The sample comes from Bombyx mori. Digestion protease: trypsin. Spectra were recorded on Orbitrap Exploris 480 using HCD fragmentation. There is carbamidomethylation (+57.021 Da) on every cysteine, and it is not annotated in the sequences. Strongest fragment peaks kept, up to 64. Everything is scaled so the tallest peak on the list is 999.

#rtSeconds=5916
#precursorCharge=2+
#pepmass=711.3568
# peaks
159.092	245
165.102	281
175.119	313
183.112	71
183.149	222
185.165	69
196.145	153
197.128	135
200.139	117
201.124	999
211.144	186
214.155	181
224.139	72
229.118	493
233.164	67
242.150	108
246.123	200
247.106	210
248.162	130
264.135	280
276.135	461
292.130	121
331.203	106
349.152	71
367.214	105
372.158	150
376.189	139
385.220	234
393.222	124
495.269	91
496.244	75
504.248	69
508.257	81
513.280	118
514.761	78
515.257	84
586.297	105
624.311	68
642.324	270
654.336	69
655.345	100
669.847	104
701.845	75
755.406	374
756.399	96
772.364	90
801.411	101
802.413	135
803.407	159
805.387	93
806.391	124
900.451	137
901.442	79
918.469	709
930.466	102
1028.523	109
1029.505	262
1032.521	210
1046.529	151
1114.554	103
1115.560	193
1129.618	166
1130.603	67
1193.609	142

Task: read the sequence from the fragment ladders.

Precursor record: m/z 711.3568 | charge 2+ | neutral mass 1420.699 Da.

y ladder as read from the C-terminus, with water plus a proton (19.018) as the base:
y2 248.162: +229.144 = a mass that would fit K + T
y3 385.220: +137.058 = H
y4 513.280: +128.060 = Q
y5 642.324: +129.044 = E
y6 755.406: +113.082 = L/I
y7 918.469: +163.063 = Y
y8 1046.529: +128.060 = Q
y9 1193.609: +147.080 = F
The whole peptide (MH+) lies 228.10 above the last y ion, matching a mass that would fit D + L/I, or E + V, or M + P, or N + N

Stepping through the b ions from the N-terminus, beginning from a proton (1.007):
b2 229.118: +228.111 = a mass that would fit D + L/I, or E + V, or M + P
b3 376.189: +147.071 = F
b4 504.248: +128.059 = Q

Together the steps give [gap 228.111]FQYLEQH[gap 229.144], with each open stretch written as its mass. Each L may be isoleucine.

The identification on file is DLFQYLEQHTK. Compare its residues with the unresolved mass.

DL accounts for the 228.111 gap (calc. 228.111).
TK accounts for the 229.144 gap (calc. 229.143).
Peptide mass: 1420.699 Da (calculated).

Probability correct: 0.99
Fragment matches: [(248.16, "y2"), (385.22, "y3"), (513.28, "y4"), (642.32, "y5"), (755.41, "y6"), (918.47, "y7"), (1046.53, "y8"), (1193.61, "y9"), (229.12, "b2"), (376.19, "b3"), (504.25, "b4"), (367.21, "y3-H2O"), (495.27, "y4-H2O"), (624.31, "y5-H2O"), (900.45, "y7-H2O"), (901.44, "y7-NH3"), (1028.52, "y8-H2O"), (1029.51, "y8-NH3"), (514.76, "y8-H2O++"), (515.26, "y8-NH3++"), (201.12, "a2"), (264.14, "QY-CO internal"), (276.14, "FQ internal"), (292.13, "QY internal"), (508.26, "LEQH internal")]